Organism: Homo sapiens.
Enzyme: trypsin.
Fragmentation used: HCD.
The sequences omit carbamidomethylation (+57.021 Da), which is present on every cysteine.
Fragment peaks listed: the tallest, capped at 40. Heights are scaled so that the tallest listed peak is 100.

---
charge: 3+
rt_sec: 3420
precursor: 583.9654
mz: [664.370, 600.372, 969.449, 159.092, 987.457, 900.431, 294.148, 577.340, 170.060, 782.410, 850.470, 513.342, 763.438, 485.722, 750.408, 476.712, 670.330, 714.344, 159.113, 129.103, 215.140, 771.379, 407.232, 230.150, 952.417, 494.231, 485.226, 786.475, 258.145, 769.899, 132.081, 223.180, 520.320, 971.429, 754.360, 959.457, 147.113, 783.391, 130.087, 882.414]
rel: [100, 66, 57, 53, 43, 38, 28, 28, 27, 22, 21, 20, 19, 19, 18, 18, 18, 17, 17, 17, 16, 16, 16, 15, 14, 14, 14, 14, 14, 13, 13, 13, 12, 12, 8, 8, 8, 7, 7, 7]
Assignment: WPRTETESVSGLLM[Oxidation]K - 99%
PTMs: oxidation on M14 | Monoisotopic mass: 1748.8767 Da | Matched intensity: 83% | Cleavages seen: 11 of 14 | Source protein: E3 ubiquitin-protein ligase Arkadia (RNF111, Q6ZNA4) | Location: 184-198
Fragment matches: {"129.103": "y1-H2O", "130.087": "y1-NH3", "147.113": "y1", "159.092": "W immonium", "230.150": "y2-CH4SO", "258.145": "int. SGL", "294.148": "y2", "407.232": "y3", "485.226": "b8-H2O 2+", "485.722": "b8-NH3 2+", "494.231": "b8 2+", "513.342": "y5-CH4SO", "520.320": "y4", "577.340": "y5", "600.372": "y6-CH4SO", "664.370": "y6", "670.330": "b5", "714.344": "int. PRTETE", "750.408": "y14-CH4SO 2+", "754.360": "b6-NH3", "763.438": "y7", "771.379": "b6", "782.410": "y14 2+", "786.475": "y8-CH4SO", "850.470": "y8", "882.414": "b7-H2O", "900.431": "b7", "959.457": "a8", "969.449": "b8-H2O", "987.457": "b8"}